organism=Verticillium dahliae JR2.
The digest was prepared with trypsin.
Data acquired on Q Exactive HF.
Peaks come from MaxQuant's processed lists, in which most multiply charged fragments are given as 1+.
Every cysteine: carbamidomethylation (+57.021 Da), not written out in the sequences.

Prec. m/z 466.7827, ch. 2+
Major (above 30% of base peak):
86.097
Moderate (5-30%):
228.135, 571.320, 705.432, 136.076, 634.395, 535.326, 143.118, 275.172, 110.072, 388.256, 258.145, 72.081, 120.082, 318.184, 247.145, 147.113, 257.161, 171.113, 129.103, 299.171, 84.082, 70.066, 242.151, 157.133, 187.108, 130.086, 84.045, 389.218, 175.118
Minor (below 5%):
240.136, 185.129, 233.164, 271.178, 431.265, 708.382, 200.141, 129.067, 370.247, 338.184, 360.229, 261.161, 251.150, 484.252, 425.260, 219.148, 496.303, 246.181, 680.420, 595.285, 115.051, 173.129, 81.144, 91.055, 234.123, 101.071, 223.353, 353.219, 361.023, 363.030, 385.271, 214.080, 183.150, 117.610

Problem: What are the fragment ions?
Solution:
147.113 → y1
275.172 → y2
388.256 → y3
535.326 → y4
634.395 → y5
705.432 → y6
353.219 → y6(2+)
115.051 → b2
228.135 → b3
299.171 → b4
129.103 → y1-H2O
130.086 → y1-NH3
257.161 → y2-H2O
258.145 → y2-NH3
370.247 → y3-H2O
200.141 → a3
271.178 → a4
143.118 → int(GL-CO)
157.133 → int(LA-CO)
171.113 → int(GL)
185.129 → int(LA)
219.148 → int(VF-CO)
233.164 → int(FL-CO)
242.151 → int(LQ)
247.145 → int(VF)
261.161 → int(FL)
318.184 → int(AVF)
360.229 → int(VFL)
389.218 → int(FLQ)
431.265 → int(LAVF)
72.081 → imm. V
84.045 → imm. Q-NH3
84.082 → imm. K-NH3
86.097 → imm. L/I
101.071 → imm. Q
120.082 → imm. F

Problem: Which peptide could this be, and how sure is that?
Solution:
1) GGLAVFLQK (firm, 99%)

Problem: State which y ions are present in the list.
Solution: y1, y2, y3, y4, y5 and y6.

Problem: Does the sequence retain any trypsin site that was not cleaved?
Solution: Zero.

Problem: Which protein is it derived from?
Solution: NADH-ubiquinone oxidoreductase 21.3 kDa subunit (BJF96_g2630, A0AA44WMK6), residues 171 to 179; number of other genes with the same peptide: 1.

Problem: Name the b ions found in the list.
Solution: b2, b3 and b4.